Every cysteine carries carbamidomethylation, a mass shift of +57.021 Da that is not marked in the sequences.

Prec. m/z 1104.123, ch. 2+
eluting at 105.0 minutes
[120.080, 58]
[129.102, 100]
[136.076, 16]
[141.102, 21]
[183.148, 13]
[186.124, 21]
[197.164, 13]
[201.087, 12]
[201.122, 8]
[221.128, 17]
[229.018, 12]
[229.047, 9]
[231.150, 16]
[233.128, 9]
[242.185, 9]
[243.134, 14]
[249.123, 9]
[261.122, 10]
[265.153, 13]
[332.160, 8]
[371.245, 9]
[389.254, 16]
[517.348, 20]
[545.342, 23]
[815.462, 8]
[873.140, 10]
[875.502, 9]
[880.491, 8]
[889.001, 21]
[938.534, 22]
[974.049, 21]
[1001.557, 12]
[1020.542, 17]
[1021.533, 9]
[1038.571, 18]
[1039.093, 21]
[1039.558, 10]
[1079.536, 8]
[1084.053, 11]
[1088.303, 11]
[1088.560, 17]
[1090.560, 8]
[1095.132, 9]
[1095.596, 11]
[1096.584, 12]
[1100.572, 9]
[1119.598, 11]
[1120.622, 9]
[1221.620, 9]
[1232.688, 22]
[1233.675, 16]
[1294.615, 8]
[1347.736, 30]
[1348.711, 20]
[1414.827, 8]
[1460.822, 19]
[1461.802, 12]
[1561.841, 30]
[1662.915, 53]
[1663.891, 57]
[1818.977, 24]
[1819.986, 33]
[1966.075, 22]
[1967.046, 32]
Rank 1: KIFGVTTLDIVRANTFVAEL (prob. 0.99)
PTMs: none
Molecular formula: C102H167N25O29
Theoretical neutral mass: 2206.2362 Da
Bond coverage: 15 of 19
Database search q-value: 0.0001
From protein: Malate dehydrogenase, mitochondrial (MDH2, P40926)
Position in protein: 165-184
Organism: Homo sapiens
Precursor neutral mass: 2206.231 Da
Order taken from the database: K1-I2, G4-V5, R12-A13, N14-T15
Marked peaks: 1020.54: y9 | 1119.60: y10 | 1232.69: y11 | 1347.74: y12 | 1460.82: y13 | 1561.84: y14 | 1662.92: y15 | 1818.98: y17 | 1966.08: y18 | 242.19: b2 | 389.25: b3 | 545.34: b5 | 1414.83: b13 | 815.46: b15^2 | 889.00: b16^2 | 938.53: b17^2 | 974.05: b18^2 | 1038.57: b19^2 | 243.13: y2-H2O | 371.25: b3-H2O | 880.49: b16-NH3^2 | 517.35: a5 | 1095.13: prec-H2O^2 | 1095.60: prec-NH3^2 | 201.09: AE internal | 201.12: VT internal | 221.13: TF-CO internal | 249.12: TF internal | 120.08: imm. F | 1819.99: y17 13C

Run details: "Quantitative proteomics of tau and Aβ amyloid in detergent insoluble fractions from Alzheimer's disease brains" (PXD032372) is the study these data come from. Sample from Homo sapiens. Sample conditions: material: frontal cortex; clinical group: Alzheimer's disease. Digested with Lys-N. Setup: Orbitrap Eclipse, HCD.